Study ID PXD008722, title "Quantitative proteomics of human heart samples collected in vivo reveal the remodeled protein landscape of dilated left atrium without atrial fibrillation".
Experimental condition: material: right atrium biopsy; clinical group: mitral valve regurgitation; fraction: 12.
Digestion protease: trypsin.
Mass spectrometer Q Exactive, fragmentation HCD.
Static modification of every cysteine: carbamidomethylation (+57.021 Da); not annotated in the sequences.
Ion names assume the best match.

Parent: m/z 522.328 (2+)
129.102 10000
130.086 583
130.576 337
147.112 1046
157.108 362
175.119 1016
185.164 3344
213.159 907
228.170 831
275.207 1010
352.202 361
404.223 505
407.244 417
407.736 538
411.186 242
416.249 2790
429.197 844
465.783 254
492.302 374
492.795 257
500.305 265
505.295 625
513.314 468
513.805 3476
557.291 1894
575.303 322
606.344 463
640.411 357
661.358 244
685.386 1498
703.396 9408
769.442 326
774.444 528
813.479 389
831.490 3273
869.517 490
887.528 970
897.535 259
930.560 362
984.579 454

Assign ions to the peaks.
147.112: y1 +K, 275.207: y2 +K, 505.295: y4 +TE, 606.344: y5 +T, 703.396: y6 +P, 352.202: y6^2, 831.490: y7 +K, 416.249: y7^2, 930.560: y8 +V, 465.783: y8^2, 213.159: b2 +LV, 769.442: b7, 897.535: b8 +K, 129.102: y1-18, 130.086: y1-17, 685.386: y6-18, 813.479: y7-18, 407.244: y7-18^2, 407.736: y7-17^2, 185.164: a2, 228.170: internal VK, 429.197: internal PTTE, 557.291: internal PTTEK

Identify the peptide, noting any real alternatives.
LVKPTTEKK - very high, 99%